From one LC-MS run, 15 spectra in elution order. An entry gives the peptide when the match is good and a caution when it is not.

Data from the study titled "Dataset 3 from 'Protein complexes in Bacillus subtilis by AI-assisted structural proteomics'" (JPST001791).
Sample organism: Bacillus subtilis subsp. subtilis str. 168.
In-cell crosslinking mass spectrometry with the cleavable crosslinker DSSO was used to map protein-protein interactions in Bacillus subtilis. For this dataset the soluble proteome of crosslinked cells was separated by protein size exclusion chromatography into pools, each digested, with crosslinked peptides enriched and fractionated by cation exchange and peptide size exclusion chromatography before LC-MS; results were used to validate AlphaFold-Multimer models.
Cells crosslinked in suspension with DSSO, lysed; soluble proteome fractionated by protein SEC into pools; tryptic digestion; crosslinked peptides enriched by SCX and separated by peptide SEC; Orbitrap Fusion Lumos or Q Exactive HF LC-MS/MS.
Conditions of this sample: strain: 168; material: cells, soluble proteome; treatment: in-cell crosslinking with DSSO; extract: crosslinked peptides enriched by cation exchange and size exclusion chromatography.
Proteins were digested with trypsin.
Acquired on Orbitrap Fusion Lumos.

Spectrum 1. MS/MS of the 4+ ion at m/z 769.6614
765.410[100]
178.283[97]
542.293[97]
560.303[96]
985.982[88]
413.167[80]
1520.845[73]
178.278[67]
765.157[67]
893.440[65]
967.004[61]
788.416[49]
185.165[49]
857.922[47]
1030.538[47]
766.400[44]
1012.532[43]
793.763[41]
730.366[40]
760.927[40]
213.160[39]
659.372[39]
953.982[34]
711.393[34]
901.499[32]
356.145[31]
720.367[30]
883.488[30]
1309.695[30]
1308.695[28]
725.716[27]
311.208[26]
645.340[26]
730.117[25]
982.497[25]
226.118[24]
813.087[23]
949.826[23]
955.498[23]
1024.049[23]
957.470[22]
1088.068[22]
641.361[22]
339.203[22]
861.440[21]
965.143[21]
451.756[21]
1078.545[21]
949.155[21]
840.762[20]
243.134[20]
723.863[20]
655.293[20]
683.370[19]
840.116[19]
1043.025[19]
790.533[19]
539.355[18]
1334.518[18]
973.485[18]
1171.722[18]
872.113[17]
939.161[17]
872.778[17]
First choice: LVLNVGYSHPVEIVPEEGIEIEVPSQTK
Est. probability: 0.90
Mass error: -0.4 ppm; Protein match: Large ribosomal subunit protein uL6 (rplF, P46898)
Peak labels:
560.303: y5
659.372: y6 +V
788.416: y7 +E
901.499: y8 +I
1030.538: y9 +E
213.160: b2 +LV
539.355: b5 +LNV
1308.695: b12
711.393: b13 2+ +I
1520.845: b14 +V
760.927: b14 2+
967.004: b18 2+
1088.068: b20 2+ +IE
542.293: y5-H2O
641.361: y6-H2O
883.488: y8-H2O
1012.532: y9-H2O
185.165: a2
765.157: precursor-H2O 4+
765.410: precursor-NH3 4+
243.134: int. EI
356.145: int. PEE
413.167: int. PEEG
655.293: int. PEEGIE
1309.695: b12 isotope

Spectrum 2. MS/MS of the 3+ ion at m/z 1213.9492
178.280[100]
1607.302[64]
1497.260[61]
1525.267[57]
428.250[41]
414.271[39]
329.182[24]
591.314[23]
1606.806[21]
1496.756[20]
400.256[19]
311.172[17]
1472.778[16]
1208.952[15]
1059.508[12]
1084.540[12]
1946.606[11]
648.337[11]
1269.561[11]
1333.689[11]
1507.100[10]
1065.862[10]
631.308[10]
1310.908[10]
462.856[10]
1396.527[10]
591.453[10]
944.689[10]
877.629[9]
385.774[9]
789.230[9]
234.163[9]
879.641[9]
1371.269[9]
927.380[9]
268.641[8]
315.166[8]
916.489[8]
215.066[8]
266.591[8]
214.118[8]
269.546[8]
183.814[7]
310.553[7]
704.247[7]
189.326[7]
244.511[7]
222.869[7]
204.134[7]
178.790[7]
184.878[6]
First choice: LTNVYGPTETC[+71.0371]VDASVHPVIPENAVQSAYVPIGK
Est. probability: 0.60
Runners-up: another sequence or form, 0.40
Peak labels:
204.134: y2 +GK
414.271: y4 +PI
1472.778: y14
1496.756: y28 2+
1525.267: y29 2+ +G
1606.806: y30 2+ +Y
329.182: b3 +LTN
428.250: b4 +V
591.314: b5 +Y
648.337: b6 +G
1084.540: b20 2+
311.172: b3-H2O
631.308: b6-NH3
1059.508: b10-NH3
400.256: a4
315.166: int. TNV
1497.260: y28 2+ isotope
1607.302: y30 2+ isotope

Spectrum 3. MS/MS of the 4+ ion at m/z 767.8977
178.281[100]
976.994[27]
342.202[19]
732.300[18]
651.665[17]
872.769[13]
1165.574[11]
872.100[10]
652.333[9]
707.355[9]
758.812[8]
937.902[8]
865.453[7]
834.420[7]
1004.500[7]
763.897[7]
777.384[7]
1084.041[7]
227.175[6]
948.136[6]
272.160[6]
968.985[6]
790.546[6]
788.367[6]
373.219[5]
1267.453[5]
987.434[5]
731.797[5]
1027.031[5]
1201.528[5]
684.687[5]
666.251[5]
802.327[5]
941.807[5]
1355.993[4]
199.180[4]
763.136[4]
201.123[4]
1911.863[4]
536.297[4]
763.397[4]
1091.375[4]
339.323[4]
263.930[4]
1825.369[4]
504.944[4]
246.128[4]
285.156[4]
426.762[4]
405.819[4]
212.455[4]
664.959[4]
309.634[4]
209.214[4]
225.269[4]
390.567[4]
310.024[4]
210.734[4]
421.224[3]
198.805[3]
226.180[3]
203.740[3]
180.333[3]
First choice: ILDINGLYDVPVEPVRGTLTDHYDPTR
Est. probability: 0.90
Mass error: +0.1 ppm; Protein match: Putative membrane protease YugP (yugP, O05248)
Peak labels:
373.219: y3 +PTR
788.367: y6 +HYD
976.994: y17 2+
651.665: y17 3+
684.687: y18 3+ +V
1084.041: y19 2+ +D
1165.574: y20 2+ +Y
777.384: y20 3+
872.100: y23 3+ +NGL
948.136: y25 3+ +DI
227.175: b2 +IL
342.202: b3 +D
199.180: a2
763.397: precursor-H2O 4+
272.160: int. GTL
285.156: int. ING

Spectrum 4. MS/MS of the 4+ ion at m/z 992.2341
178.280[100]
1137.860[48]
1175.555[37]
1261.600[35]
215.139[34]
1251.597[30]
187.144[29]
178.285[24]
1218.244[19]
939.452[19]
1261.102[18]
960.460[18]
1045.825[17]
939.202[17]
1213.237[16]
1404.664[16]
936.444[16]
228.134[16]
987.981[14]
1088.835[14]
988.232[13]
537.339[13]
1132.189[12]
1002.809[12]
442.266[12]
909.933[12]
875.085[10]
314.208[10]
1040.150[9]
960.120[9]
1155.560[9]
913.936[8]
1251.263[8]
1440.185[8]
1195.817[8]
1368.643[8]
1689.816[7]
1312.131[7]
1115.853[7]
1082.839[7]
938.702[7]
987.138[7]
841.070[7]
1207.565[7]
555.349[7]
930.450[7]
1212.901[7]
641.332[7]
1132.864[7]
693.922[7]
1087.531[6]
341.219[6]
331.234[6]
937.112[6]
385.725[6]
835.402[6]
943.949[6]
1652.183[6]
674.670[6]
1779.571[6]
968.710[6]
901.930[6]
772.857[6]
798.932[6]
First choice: TIVQLFEEQAANTPDHTALQYEGESLTYRELNER
Est. probability: 0.90
Mass error: -0.2 ppm; Protein match: Surfactin synthase subunit 1 (srfAA, P27206)
Peak labels:
943.949: y15 2+
1261.102: y21 2+
841.070: y21 3+
1368.643: y23 2+ +NT
936.444: y24 3+ +A
960.120: y25 3+ +A
1002.809: y26 3+ +Q
1045.825: y27 3+ +E
1088.835: y28 3+ +E
1137.860: y29 3+ +F
1175.555: y30 3+ +L
1218.244: y31 3+ +Q
913.936: y31 4+
1251.263: y32 3+ +V
938.702: y32 4+
215.139: b2 +TI
314.208: b3 +V
442.266: b4 +Q
555.349: b5 +L
537.339: b5-H2O
939.452: b17-H2O 2+
187.144: a2
987.981: precursor-NH3 4+
228.134: int. VQ
341.219: int. IVQ
960.460: y25 3+ isotope
988.232: precursor-NH3 4+ isotope
1251.597: y32 3+ isotope
1261.600: y21 2+ isotope

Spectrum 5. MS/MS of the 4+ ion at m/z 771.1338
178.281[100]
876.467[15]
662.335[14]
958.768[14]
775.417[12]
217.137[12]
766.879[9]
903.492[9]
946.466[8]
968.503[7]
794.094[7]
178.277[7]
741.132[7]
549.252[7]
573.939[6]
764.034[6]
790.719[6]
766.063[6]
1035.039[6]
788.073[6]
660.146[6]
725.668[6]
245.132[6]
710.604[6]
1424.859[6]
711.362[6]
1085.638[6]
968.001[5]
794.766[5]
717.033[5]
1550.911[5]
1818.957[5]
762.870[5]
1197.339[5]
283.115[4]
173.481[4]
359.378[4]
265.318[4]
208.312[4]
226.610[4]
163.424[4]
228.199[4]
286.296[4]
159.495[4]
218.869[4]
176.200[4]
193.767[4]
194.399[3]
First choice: MITM[+15.9949]LENALTHPEHTIDELTLISDAEK
Est. probability: 0.60
Runners-up: another sequence or form, 0.40
Peak labels:
549.252: y5
662.335: y6 +I
775.417: y7 +L
876.467: y8 +T
946.466: y25 3+
245.132: b2 +MI
217.137: a2
766.879: precursor-NH3 4+

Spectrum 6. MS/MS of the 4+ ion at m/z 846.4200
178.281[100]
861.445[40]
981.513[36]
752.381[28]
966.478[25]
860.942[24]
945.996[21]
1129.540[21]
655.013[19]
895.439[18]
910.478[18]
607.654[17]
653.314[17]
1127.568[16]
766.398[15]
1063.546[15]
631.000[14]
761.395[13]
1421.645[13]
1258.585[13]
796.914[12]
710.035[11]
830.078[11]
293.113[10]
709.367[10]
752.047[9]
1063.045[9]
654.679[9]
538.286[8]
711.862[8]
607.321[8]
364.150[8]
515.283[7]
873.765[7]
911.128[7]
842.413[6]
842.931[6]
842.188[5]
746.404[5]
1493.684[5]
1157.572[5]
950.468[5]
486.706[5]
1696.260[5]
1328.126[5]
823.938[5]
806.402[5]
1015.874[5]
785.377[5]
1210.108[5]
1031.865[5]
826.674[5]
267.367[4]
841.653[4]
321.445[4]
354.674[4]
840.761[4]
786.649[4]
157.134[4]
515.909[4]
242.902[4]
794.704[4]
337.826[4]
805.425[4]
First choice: KLDQMVTGQHQGVVAQVAAYEYAELDDLYK
Est. probability: 0.90
Mass error: -1.2 ppm; Protein match: Putative TrmH family tRNA/rRNA methyltransferase YacO (yacO, Q06753)
Peak labels:
538.286: y4
653.314: y5 +D
766.398: y6 +L
895.439: y7 +E
966.478: y8 +A
1129.540: y9 +Y
1258.585: y10 +E
1421.645: y11 +Y
711.862: b13 2+
761.395: b14 2+ +V
796.914: b15 2+ +A
860.942: b16 2+ +Q
910.478: b17 2+ +V
607.321: b17 3+
945.996: b18 2+ +A
631.000: b18 3+
981.513: b19 2+ +A
654.679: b19 3+
1063.045: b20 2+ +Y
1127.568: b21 2+ +E
752.047: b21 3+
806.402: b22 3+ +Y
830.078: b23 3+ +A
293.113: int. YE
364.150: int. AYE
607.654: b17 3+ isotope
655.013: b19 3+ isotope
861.445: b16 2+ isotope
1063.546: b20 2+ isotope

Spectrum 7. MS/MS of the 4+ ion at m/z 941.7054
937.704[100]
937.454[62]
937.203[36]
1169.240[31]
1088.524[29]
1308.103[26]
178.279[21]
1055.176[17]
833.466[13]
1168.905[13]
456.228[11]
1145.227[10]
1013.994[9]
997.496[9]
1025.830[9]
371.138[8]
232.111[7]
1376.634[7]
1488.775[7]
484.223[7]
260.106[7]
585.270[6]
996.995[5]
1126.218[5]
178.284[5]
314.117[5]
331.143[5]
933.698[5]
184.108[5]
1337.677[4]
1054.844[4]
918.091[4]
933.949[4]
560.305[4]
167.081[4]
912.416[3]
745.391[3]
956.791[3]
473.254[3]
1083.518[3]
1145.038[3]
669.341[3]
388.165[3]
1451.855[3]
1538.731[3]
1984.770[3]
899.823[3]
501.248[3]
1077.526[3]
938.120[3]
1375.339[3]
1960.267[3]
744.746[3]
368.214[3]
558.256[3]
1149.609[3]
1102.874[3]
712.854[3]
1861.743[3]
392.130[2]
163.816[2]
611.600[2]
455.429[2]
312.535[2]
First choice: QMAGITSPLLHPNDFDFVVIRENSEGEYSEVGGR
Est. probability: 0.90
Mass error: -0.6 ppm; Protein match: Probable tartrate dehydrogenase/decarboxylase (ycsA, P42958)
Peak labels:
1013.994: y18 2+
1145.038: y20 2+ +FD
1308.103: y23 2+ +PND
1376.634: y24 2+ +H
918.091: y24 3+
1025.830: y27 3+ +PLL
1054.844: y28 3+ +S
1088.524: y29 3+ +T
1145.227: y31 3+ +GI
1168.905: y32 3+ +A
260.106: b2 +QM
331.143: b3 +A
388.165: b4 +G
501.248: b5 +I
1149.609: b11
314.117: b3-NH3
371.138: b4-NH3
484.223: b5-NH3
585.270: b6-NH3
933.949: b17-H2O 2+
232.111: a2
473.254: a5
937.203: precursor-H2O 4+
937.454: precursor-NH3 4+
937.704: precursor-NH3 4+ isotope
1169.240: y32 3+ isotope

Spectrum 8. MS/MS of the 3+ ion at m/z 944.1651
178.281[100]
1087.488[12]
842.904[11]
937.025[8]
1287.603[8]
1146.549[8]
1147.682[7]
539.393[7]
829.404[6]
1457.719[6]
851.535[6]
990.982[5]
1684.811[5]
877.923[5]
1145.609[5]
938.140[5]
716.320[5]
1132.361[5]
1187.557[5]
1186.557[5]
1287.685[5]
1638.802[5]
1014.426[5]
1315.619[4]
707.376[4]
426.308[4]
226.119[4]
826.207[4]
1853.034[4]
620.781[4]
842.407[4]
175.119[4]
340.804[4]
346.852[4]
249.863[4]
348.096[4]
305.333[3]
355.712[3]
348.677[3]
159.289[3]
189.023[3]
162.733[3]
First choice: KLAILPQSPQAPEGLTVEELC[+71.0371]YFGR
Est. probability: 0.90
Protein match: Fe(3+)-citrate import ATP-binding protein YfmF (yfmF, O34510)
Peak labels:
175.119: y1 +R
716.320: y5
829.404: y6 +L
1087.488: y8 +EE
1186.557: y9 +V
1287.603: y10 +T
1457.719: y12 +GL
842.407: y14 2+ +PE
877.923: y15 2+ +A
1146.549: y20 2+
426.308: b4
539.393: b5 +L
851.535: b8 +PQS
1147.682: b11 +PQA
937.025: b18 2+
1187.557: y9 isotope

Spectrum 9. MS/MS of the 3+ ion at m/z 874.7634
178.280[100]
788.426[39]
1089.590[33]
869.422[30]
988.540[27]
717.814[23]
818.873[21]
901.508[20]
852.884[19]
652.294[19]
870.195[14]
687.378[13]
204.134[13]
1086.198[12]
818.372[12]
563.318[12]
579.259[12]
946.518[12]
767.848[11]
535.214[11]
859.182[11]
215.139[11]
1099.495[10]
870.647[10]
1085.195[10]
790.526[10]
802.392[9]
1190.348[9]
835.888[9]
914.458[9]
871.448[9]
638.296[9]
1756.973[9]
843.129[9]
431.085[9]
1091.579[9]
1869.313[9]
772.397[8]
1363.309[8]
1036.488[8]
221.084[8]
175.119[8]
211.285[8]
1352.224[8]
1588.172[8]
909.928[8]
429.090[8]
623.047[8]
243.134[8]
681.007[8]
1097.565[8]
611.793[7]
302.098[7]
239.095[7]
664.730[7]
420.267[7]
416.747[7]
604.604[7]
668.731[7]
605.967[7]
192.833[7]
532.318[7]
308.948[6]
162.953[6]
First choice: IMVAGHM[+15.9949]DEVGFMVTSITDNGLLR
Est. probability: 0.55
Runners-up: IM[+15.9949]VAGHMDEVGFMVTSITDNGLLR, 0.35
Localization is not certain.
Protein match: Putative aminopeptidase YtoP (ytoP, O34924)
Peak labels under the best match:
175.119: y1 +R
687.378: y6
788.426: y7 +T
901.508: y8 +I
988.540: y9 +S
1089.590: y10 +T
1099.495: b10
652.294: b12 2+ +GF
717.814: b13 2+ +M

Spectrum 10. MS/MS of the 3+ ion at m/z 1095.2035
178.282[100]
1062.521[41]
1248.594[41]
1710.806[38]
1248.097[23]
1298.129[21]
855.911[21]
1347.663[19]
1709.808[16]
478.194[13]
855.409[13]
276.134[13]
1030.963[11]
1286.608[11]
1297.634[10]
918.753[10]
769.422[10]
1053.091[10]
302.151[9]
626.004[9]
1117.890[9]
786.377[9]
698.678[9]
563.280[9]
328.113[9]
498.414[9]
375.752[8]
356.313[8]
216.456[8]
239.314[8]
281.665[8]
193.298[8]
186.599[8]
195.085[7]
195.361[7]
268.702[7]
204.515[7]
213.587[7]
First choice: FQSDIVVGDAQPFGIPSAYGGPHC[+71.0371]GFFAVTK
Est. probability: 0.90
Protein match: Probable glycine dehydrogenase (decarboxylating) subunit 1 (gcvPA, P54376)
Peak labels:
769.422: y7
1709.808: y16
855.409: y16 2+
1062.521: y20 2+
1248.097: y24 2+
1297.634: y25 2+ +V
276.134: b2 +FQ
478.194: b4 +SD
1286.608: b25 2+
302.151: int. PFG
855.911: y16 2+ isotope
1248.594: y24 2+ isotope
1298.129: y25 2+ isotope

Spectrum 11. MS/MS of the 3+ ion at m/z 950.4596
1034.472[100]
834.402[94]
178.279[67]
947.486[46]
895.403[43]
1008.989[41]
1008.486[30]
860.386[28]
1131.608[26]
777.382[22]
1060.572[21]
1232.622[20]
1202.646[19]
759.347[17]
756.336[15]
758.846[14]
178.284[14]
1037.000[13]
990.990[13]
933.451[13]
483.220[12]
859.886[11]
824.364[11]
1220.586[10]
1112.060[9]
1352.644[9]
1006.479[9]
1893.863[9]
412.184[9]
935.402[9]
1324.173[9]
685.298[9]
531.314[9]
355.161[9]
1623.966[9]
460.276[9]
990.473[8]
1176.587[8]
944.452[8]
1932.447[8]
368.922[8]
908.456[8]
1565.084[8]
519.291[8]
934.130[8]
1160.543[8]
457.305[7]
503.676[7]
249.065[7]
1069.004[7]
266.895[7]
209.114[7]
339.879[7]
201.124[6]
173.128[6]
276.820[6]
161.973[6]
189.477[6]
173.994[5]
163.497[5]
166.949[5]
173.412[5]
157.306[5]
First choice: RGEFMNEAVPAGEGAMAAILGMDAEALK
Est. probability: 0.90
Mass error: +0.4 ppm; Protein match: Malonyl CoA-acyl carrier protein transacylase (fabD, P71019)
Peak labels:
460.276: y4
531.314: y5 +A
777.382: y7 +MD
834.402: y8 +G
947.486: y9 +L
1060.572: y10 +I
1131.608: y11 +A
1202.646: y12 +A
908.456: y19 2+
935.402: b8
1034.472: b9 +V
758.846: b15 2+
824.364: b16 2+ +M
859.886: b17 2+ +A
895.403: b18 2+ +A
1008.486: b20 2+ +IL
1037.000: b21 2+ +G
1006.479: a9
944.452: precursor-H2O 3+
355.161: int. PAGE
412.184: int. PAGEG
483.220: int. PAGEGA
759.347: b15 2+ isotope
1008.989: b20 2+ isotope

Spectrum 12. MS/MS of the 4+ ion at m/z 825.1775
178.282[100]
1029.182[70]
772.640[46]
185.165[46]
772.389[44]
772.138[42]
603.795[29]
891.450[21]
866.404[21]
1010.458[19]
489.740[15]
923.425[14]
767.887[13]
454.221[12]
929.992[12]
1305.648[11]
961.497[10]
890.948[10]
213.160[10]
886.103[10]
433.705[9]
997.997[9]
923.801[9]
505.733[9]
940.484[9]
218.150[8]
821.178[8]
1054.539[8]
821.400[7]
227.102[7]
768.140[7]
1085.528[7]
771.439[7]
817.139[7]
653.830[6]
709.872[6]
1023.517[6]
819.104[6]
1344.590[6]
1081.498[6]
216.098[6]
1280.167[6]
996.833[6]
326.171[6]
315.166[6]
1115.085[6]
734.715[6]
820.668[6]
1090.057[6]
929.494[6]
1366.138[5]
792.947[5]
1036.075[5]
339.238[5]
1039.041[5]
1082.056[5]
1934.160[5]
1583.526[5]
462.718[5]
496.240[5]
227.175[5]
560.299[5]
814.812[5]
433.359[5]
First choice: LVPEVMEHALALDVPLKVDFASGPSWYDAK
Est. probability: 0.90
Mass error: +0.5 ppm; Protein match: DNA polymerase I (polA, O34996)
Peak labels:
218.150: y2 +AK
496.240: y4 +YD
866.404: y7 +PSW
433.705: y7 2+
923.425: y8 +G
1010.458: y9 +S
505.733: y9 2+
1081.498: y10 +A
890.948: y16 2+
940.484: y17 2+ +V
997.997: y18 2+ +D
1054.539: y19 2+ +L
1090.057: y20 2+ +A
996.833: y27 3+
1029.182: y28 3+ +P
772.138: y28 4+
213.160: b2 +LV
560.299: b10 2+
709.872: b13 2+ +ALD
315.166: y3-H2O
185.165: a2
820.668: precursor-H2O 4+
216.098: int. ASG
326.171: int. VPE
339.238: int. PLK
772.389: y28 4+ isotope
772.640: y28 4+ 2nd isotope
891.450: y16 2+ isotope

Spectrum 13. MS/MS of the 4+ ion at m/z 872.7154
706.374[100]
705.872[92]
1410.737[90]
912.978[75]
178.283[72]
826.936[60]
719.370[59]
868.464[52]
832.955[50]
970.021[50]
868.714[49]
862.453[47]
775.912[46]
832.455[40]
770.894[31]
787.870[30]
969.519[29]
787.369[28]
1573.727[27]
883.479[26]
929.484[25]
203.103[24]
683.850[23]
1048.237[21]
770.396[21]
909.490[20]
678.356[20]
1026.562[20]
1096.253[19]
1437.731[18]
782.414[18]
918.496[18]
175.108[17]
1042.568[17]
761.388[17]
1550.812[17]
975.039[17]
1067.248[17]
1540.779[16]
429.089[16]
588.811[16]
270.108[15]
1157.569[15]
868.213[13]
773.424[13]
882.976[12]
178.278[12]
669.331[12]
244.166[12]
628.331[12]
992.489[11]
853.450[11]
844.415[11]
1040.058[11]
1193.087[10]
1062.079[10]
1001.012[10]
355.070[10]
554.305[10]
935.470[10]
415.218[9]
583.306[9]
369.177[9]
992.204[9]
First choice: TTSGPAIERPGDLAAILTALEPGDVLFIDEIHR
Est. probability: 0.90
Mass error: -1.0 ppm; Protein match: Holliday junction branch migration complex subunit RuvB (ruvB, O32055)
Peak labels:
554.305: y4
669.331: y5 +D
782.414: y6 +I
929.484: y7 +F
1042.568: y8 +L
1410.737: y12
705.872: y12 2+
770.396: y13 2+ +E
826.936: y14 2+ +L
862.453: y15 2+ +A
912.978: y16 2+ +T
969.519: y17 2+ +L
203.103: b2 +TT
628.331: b7
683.850: b14 2+
1437.731: b15 +A
719.370: b15 2+
1550.812: b16 +I
775.912: b16 2+
832.455: b17 2+ +L
882.976: b18 2+ +T
918.496: b19 2+ +A
975.039: b20 2+ +L
761.388: y13-H2O 2+
853.450: y15-H2O 2+
909.490: b19-H2O 2+
175.108: a2
868.213: precursor-H2O 4+
868.464: precursor-NH3 4+
270.108: int. PGD
369.177: int. PGDV
415.218: int. TALE
706.374: y12 2+ isotope
770.894: y13 2+ isotope
832.955: b17 2+ isotope
868.714: precursor-NH3 4+ isotope
883.479: b18 2+ isotope
970.021: y17 2+ isotope

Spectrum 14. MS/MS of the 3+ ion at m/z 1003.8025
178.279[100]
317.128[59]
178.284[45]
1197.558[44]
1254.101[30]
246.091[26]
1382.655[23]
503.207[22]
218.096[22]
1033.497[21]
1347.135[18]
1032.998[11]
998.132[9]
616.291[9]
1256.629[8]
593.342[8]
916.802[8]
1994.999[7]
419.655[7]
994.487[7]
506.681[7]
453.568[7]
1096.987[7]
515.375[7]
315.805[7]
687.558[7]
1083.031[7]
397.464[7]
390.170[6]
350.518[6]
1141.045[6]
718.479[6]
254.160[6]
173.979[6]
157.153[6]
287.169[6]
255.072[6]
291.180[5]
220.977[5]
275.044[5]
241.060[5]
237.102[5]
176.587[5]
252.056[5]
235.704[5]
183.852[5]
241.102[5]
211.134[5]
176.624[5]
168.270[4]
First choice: C[+71.0371]AAWIDDVFAAFEETDHTNTLLDNVK
Est. probability: 0.60
Runners-up: another sequence or form, 0.40
Peak labels:
1032.998: y18 2+
1197.558: y21 2+ +DDV
1254.101: y22 2+ +I
1347.135: y23 2+ +W
1382.655: y24 2+ +A
246.091: b2 +C[+71.0371]A
317.128: b3 +A
503.207: b4 +W
616.291: b5 +I
218.096: a2
998.132: precursor-NH3 3+
1033.497: y18 2+ isotope

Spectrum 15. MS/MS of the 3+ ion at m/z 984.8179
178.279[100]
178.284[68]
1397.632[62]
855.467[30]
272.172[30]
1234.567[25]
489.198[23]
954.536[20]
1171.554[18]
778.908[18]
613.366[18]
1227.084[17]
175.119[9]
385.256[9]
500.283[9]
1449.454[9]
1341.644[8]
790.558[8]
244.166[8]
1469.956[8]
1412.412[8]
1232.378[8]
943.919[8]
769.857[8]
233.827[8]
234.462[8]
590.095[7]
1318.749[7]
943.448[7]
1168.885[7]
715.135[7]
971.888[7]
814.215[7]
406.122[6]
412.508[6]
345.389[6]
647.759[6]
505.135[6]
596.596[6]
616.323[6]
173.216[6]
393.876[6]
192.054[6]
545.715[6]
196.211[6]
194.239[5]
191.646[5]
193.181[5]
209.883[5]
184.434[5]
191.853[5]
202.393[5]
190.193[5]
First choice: [-17.0265]-QTNLSALEHQEYPFEDLVNQLDLPR
Est. probability: 0.90
Mass error: +0.6 ppm; Protein match: Surfactin synthase subunit 2 (srfAB, Q04747)
Peak labels:
175.119: y1 +R
272.172: y2 +P
385.256: y3 +L
500.283: y4 +D
613.366: y5 +L
855.467: y7 +NQ
954.536: y8 +V
1234.567: b11
1397.632: b12 +Y
1227.084: b21 2+
489.198: int. PFED